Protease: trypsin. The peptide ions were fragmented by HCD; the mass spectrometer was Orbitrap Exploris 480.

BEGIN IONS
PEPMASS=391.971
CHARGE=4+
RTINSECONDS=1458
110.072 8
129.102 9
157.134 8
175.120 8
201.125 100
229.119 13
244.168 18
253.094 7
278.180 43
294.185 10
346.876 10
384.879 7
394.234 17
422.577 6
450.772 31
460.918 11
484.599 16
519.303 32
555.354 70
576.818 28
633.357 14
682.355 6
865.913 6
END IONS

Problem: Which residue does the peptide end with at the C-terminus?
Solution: R, that is, arginine.

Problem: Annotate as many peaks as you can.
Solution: 175.120 y1 +R, 394.234 y7++, 450.772 y8++ +L, 519.303 y9++ +H, 576.818 y10++ +D, 384.879 y10+++, 633.357 y11++ +I, 422.577 y11+++, 460.918 y12+++ +D, 484.599 y13+++ +A, 682.355 y12-NH3++, 157.134 a2, 201.125 int. DI-CO, 229.119 int. DI, 253.094 int. DH, 110.072 H immonium

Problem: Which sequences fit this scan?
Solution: LADIDHLTGLANRR, 99%

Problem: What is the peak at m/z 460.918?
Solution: Peak at m/z 460.918, assigned y12+++: the last 12 residues (DIDHLTGLANRR), charge 3+.

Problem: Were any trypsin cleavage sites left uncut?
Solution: 1 skipped, after R13.

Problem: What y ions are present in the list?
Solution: y1, y7, y8, y9, y10, y11, y12 and y13.

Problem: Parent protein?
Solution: diguanylate cyclase (C3Y92_01400, A0A4P6HGT9, Solidesulfovibrio carbinolicus), residues 219 to 232.